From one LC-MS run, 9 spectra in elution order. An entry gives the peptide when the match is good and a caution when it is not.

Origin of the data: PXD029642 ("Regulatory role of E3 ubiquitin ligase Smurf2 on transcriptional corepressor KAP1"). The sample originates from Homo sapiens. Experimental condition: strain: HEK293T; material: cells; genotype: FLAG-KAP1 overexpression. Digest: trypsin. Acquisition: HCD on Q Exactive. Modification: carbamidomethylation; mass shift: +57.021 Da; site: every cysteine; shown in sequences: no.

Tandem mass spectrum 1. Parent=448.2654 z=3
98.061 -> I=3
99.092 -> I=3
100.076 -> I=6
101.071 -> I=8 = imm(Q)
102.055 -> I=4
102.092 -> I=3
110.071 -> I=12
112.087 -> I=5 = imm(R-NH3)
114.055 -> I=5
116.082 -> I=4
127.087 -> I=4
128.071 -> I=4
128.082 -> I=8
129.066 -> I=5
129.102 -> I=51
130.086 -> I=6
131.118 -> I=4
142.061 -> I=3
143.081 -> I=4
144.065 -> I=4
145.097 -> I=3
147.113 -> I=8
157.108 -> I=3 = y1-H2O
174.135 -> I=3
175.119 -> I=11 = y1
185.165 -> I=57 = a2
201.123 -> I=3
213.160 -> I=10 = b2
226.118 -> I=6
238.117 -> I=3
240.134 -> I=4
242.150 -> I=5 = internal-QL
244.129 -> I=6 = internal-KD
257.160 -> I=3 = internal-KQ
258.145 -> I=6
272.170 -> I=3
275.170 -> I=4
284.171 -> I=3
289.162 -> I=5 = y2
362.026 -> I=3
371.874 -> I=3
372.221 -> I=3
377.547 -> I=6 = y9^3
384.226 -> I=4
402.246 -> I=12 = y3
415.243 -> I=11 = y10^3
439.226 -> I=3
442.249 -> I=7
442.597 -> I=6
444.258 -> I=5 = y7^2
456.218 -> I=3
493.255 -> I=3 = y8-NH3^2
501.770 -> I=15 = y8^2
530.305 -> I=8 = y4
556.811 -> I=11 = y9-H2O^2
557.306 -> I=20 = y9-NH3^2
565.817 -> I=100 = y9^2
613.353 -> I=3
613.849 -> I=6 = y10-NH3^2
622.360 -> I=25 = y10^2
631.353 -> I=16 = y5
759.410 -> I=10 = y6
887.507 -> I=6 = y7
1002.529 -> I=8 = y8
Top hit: VIKDKQTQLNR
Match confidence: high
Also possible: nothing close
PTMs: none; Matched intensity: 64%; Bonds covered: 10 of 10; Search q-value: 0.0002

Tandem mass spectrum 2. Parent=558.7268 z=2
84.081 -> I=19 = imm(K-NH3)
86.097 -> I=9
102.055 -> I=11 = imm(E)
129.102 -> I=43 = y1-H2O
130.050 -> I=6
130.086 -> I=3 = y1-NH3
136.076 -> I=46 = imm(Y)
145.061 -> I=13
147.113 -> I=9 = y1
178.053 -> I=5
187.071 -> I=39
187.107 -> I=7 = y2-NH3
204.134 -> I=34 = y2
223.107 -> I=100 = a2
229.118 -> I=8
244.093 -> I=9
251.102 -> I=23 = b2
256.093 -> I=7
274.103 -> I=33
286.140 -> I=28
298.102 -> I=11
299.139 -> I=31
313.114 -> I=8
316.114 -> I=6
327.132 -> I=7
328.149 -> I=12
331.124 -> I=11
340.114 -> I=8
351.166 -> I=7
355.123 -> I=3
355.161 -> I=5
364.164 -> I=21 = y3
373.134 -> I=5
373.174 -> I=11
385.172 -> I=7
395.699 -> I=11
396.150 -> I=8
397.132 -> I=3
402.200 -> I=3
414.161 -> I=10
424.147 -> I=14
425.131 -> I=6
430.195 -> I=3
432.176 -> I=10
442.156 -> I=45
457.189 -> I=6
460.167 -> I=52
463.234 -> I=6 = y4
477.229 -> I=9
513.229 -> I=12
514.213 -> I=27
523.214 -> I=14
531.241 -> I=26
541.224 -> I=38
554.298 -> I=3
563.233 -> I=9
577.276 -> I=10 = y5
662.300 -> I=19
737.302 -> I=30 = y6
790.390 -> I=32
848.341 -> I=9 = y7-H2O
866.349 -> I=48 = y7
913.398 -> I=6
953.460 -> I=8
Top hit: SYECNVCGK
Match confidence: high
Also possible: nothing close
PTMs: only the fixed ones; Matched intensity: 39%; Bonds covered: 7 of 8; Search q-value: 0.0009

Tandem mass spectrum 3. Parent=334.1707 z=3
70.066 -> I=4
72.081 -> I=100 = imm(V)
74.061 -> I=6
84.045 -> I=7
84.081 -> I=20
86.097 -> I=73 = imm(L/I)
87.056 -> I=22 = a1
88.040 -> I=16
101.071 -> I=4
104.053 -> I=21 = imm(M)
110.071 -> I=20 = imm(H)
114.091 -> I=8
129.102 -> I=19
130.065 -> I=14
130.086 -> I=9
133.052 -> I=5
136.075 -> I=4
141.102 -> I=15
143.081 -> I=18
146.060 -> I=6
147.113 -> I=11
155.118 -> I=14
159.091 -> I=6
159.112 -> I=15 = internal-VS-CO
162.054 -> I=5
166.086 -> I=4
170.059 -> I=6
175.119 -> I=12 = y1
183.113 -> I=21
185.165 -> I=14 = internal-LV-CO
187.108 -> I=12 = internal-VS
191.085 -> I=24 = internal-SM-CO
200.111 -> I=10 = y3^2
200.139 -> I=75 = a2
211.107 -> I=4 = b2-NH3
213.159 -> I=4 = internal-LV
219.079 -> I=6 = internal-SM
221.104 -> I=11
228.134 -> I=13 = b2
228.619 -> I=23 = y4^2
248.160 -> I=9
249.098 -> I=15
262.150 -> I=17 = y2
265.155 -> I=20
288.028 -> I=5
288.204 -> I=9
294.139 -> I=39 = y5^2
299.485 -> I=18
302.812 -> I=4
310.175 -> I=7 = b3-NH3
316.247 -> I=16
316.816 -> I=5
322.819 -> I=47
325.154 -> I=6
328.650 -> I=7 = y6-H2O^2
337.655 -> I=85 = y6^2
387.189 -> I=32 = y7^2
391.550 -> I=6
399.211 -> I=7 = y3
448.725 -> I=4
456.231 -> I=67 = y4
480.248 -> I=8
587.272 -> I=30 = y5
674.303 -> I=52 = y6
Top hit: NLVSMGHSR
Match confidence: high
Also possible: nothing close
PTMs: none; Matched intensity: 66%; Bonds covered: 7 of 8; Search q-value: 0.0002

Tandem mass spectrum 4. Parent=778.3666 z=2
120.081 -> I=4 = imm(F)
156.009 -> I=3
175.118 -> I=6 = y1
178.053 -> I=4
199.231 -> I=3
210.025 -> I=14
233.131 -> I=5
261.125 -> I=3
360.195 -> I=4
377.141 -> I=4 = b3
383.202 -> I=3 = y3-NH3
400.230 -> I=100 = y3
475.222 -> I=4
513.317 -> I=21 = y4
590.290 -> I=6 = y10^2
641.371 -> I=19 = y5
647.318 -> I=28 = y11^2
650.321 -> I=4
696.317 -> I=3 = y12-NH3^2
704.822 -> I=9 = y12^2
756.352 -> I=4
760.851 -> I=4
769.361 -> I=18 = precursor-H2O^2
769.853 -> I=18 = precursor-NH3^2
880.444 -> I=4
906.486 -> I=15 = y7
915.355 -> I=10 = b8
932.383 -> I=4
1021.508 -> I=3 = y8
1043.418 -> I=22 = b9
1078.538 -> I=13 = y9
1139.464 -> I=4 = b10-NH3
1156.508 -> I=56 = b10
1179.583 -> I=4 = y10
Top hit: FDNTGDQHQIPQR
Match confidence: high
Also possible: nothing close
PTMs: none; Matched intensity: 86%; Bonds covered: 10 of 12; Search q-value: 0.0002

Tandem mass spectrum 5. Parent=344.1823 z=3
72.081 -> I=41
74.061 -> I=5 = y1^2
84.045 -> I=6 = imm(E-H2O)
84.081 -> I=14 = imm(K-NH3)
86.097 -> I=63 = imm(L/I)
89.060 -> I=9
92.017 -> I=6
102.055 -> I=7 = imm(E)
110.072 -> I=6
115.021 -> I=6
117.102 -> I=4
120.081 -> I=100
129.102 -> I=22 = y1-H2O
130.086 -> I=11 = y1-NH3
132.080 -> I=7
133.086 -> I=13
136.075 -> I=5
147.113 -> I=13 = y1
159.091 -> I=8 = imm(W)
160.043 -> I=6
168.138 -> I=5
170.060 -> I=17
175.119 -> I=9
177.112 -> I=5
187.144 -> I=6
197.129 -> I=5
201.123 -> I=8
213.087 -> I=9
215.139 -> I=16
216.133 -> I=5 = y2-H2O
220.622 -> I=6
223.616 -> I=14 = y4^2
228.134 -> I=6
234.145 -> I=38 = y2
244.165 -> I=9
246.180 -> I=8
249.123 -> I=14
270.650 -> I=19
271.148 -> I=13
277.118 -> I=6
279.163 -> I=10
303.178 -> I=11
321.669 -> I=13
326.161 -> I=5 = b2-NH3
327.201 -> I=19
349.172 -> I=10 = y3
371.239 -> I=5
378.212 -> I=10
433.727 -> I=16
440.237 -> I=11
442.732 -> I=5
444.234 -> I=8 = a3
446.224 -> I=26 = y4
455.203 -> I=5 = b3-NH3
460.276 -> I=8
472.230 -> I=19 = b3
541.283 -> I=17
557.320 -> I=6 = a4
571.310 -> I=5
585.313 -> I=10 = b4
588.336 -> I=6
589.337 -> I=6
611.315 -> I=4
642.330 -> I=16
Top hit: WRELPDSK
Match confidence: high
Also possible: nothing close
PTMs: none; Matched intensity: 36%; Bonds covered: 5 of 7; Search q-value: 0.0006

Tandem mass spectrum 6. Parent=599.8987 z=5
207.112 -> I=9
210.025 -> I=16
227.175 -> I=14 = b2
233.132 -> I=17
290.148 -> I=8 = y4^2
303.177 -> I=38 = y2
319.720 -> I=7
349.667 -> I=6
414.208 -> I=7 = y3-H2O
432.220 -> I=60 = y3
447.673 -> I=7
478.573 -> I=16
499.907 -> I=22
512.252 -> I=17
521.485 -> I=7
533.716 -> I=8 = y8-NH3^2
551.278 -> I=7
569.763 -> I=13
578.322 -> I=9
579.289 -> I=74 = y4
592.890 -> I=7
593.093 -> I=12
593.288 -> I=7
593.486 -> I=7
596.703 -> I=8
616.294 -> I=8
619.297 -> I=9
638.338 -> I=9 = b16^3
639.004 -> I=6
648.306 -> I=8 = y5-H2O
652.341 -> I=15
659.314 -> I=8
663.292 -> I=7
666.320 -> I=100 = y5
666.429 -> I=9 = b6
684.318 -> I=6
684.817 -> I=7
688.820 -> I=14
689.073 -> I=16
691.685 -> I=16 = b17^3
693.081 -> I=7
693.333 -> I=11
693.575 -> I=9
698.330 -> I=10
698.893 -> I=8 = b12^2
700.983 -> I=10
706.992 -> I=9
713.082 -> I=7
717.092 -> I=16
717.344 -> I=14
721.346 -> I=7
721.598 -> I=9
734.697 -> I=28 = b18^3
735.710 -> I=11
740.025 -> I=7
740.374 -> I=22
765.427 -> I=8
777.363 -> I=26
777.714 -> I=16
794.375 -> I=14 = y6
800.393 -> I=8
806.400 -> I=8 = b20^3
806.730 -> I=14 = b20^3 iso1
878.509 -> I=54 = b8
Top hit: LLSRPVPDQRPHKCDICEQSFEQR
Match confidence: fairly high
Also possible: nothing close
PTMs: only the fixed ones; Matched intensity: 49%; Bonds covered: 11 of 23; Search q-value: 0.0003

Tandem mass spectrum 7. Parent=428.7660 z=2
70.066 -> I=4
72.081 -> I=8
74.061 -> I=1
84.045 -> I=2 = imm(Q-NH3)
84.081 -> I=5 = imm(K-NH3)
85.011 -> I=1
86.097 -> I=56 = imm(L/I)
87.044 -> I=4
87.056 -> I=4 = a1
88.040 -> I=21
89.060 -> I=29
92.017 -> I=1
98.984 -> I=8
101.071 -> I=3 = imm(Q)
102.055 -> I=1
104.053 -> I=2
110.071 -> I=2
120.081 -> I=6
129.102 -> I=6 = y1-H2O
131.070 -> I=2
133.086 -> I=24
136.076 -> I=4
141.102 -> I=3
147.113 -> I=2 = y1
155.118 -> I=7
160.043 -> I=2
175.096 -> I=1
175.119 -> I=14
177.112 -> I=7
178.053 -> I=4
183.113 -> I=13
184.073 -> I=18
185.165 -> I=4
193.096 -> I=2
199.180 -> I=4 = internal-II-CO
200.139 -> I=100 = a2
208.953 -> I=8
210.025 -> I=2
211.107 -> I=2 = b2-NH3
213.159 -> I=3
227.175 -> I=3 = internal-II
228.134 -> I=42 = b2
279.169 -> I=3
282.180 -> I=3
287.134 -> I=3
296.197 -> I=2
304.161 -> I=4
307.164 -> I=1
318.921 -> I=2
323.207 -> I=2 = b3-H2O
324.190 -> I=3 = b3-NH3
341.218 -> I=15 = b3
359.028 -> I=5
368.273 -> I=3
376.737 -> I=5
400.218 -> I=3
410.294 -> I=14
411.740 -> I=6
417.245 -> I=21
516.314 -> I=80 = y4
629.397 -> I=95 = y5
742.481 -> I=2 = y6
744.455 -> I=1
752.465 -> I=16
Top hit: NIIQQLK
Match confidence: very low
Also possible: NILQQIK [very low]
Leucine and isoleucine cannot be told apart here.

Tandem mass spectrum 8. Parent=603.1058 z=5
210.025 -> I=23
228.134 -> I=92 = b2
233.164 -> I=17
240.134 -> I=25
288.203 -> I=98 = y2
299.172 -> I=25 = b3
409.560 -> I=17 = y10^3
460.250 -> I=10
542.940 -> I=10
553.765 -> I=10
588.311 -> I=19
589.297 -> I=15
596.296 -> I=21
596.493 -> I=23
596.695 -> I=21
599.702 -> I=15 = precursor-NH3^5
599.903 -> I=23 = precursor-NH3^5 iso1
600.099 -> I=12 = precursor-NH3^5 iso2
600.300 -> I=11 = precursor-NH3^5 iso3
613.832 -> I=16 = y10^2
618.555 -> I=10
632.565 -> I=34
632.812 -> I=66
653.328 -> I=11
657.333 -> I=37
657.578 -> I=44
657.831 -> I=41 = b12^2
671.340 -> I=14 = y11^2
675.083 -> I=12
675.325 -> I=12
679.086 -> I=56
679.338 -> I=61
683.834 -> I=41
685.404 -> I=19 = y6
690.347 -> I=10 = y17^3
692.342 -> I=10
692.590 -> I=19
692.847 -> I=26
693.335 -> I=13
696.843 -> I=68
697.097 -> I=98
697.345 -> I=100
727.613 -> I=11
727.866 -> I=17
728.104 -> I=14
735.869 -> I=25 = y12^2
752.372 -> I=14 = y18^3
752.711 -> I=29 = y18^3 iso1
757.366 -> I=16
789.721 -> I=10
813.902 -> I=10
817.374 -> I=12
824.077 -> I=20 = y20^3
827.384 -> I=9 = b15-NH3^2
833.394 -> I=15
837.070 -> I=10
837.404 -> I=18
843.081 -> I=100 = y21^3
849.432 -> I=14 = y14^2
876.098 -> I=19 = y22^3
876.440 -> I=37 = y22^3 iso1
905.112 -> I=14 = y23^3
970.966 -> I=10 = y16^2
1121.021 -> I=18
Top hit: NLASVGSQWKDQNIEDHFEKPGKDIR
Match confidence: high
Also possible: nothing close
PTMs: none; Matched intensity: 39%; Bonds covered: 14 of 25; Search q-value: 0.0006

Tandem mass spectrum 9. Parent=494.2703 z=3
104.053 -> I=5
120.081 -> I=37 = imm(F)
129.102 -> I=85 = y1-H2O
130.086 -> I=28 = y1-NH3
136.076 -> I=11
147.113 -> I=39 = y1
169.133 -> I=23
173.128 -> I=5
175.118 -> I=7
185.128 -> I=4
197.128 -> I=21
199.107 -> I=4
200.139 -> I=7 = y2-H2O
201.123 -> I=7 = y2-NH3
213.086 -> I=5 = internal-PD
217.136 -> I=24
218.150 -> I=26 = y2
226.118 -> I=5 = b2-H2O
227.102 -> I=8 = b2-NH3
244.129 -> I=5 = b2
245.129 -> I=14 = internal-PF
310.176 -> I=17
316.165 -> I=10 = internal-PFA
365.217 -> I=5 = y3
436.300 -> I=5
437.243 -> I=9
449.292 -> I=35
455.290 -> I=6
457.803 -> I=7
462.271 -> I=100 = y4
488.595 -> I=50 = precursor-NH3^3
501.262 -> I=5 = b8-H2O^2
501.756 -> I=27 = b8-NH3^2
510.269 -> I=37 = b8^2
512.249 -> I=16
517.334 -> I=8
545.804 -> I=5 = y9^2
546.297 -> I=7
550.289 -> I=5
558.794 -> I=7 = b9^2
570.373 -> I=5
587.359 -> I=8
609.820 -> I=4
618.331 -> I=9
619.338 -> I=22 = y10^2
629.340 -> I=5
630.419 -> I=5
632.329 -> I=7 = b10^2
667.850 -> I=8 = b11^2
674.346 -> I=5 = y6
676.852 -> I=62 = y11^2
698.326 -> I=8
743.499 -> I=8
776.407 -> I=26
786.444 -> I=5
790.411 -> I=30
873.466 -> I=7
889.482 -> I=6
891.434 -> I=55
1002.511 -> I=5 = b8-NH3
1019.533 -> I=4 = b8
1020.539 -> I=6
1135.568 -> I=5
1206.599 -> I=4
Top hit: KDFFRLPDPFAK
Match confidence: high
Also possible: nothing close
PTMs: none; Matched intensity: 60%; Bonds covered: 8 of 11; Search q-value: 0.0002